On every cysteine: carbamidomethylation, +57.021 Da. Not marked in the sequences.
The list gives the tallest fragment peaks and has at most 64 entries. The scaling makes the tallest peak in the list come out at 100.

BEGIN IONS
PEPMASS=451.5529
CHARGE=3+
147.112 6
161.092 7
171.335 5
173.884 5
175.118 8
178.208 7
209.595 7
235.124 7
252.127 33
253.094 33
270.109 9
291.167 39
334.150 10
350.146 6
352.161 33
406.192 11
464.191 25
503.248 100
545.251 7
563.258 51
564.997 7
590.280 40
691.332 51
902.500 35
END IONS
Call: NPHDVVTSPDGSK
Estimated probability: 99%
Theoretical neutral mass: 1351.6368 Da
Precursor error: +0.0 ppm
Matched intensity: 82%
Bonds covered: 8 of 12
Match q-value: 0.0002
Taxon: Trichoplusia ni
Neutral mass: 1351.637 Da
Assigned peaks:
* 147.112 = y1
* 291.167 = y3
* 406.192 = y4
* 503.248 = y5
* 252.127 = y5(2+)
* 590.280 = y6
* 691.332 = y7
* 464.191 = b4
* 563.258 = b5
* 545.251 = b5-H2O
* 253.094 = int HD
* 270.109 = int PDG
* 350.146 = int PHD
* 352.161 = int HDV

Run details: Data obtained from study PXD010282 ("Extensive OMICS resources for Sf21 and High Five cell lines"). The study covers Spodoptera frugiperda and Trichoplusia ni. Recorded for this sample: strain: High Five; material: cells; extract: tryptic peptides, high pH reversed-phase prefractionated; method: MaxQuant Andromeda peak list, HCD FTMS. Proteolysis was carried out with trypsin. Peaks come from MaxQuant's processed lists, in which most multiply charged fragments are given as 1+.